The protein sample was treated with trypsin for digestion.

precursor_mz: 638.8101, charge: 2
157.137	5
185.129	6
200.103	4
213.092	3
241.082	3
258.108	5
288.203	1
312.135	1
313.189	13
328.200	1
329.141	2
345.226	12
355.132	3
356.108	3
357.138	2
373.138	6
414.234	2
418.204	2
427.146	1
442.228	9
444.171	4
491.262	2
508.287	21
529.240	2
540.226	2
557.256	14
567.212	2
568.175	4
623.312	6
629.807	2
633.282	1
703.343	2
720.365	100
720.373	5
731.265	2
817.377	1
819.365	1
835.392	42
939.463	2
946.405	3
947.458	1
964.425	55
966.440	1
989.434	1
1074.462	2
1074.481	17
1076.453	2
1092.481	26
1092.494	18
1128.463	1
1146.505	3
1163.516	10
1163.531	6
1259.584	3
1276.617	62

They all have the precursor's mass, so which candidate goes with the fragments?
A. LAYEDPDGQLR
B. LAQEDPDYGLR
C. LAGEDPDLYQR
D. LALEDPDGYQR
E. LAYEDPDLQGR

B, namely LAQEDPDYGLR. Tally of matched b and y ions: 5 for A, 15 for B, 3 for C, 3 for D and 3 for E.

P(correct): 0.99
Ions assigned:
y_2 288.20
y_3 345.23
y_4 508.29
y_5 623.31
y_6 720.37
y_7 835.39
y_7^2+ 418.20
y_8 964.43
y_9 1092.49
y_10 1163.53
b_2 185.13
b_3 313.19
b_4 442.23
b_5 557.26
b_9 989.43
y_3-NH3 328.20
y_4-NH3 491.26
y_6-NH3 703.34
y_7-H2O 817.38
y_9-H2O 1074.48
y_10-NH3 1146.51
b_5-NH3 540.23
a_4 414.23
p-H2O^2+ 629.81
p 1276.62
AQ internal 200.10
QE internal 258.11
AQE internal 329.14
QED internal 373.14
AQED internal 444.17